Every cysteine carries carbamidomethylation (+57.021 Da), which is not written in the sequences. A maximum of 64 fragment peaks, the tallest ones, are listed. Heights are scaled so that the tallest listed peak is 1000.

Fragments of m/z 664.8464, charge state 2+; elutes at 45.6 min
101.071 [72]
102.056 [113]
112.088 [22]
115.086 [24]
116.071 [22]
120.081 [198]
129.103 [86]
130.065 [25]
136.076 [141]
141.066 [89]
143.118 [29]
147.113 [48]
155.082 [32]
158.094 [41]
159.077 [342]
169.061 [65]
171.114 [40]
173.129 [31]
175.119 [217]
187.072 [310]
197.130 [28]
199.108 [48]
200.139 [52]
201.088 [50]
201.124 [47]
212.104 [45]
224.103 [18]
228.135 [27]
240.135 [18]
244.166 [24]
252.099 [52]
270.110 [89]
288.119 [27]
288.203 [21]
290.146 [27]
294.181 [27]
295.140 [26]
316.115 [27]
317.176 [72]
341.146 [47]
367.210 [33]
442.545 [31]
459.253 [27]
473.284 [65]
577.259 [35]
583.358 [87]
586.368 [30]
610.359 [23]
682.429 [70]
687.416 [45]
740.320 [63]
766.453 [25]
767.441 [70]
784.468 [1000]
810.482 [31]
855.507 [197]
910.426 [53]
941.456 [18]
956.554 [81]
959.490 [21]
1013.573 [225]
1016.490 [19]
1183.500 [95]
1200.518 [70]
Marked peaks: y1 +R 175.119 | y2 +L 288.203 | y4 +AN 473.284 | y5 +L 586.368 | y6 +T 687.416 | y7 +P 784.468 | y8 +A 855.507 | y9 +T 956.554 | y10 +G 1013.573 | b2 +DA 187.072 | b3 +E 316.115 | y1-NH3 158.094 | y7-H2O 766.453 | y7-NH3 767.441 | b2-H2O 169.061 | a2 159.077 | a3 288.119 | int. PT-CO 171.114 | int. PT 199.108 | int. NL-CO 200.139 | int. AE 201.088 | int. NL 228.135 | int. PTLANL 610.359 | E immonium 102.056 | R-NH3 immonium 112.088
Candidate: DAEGTAPTLANLR
Estimated probability: 99%
Molecular formula: C55H93N17O21
Monoisotopic mass: 1327.6732 Da
Share of listed intensity explained: 62%
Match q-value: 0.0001

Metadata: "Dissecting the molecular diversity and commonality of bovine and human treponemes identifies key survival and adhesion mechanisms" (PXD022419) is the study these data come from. Conditions of this sample: organism: Treponema sp. T19; material: cell pellet. Digestion: trypsin. The spectra were recorded on Q Exactive.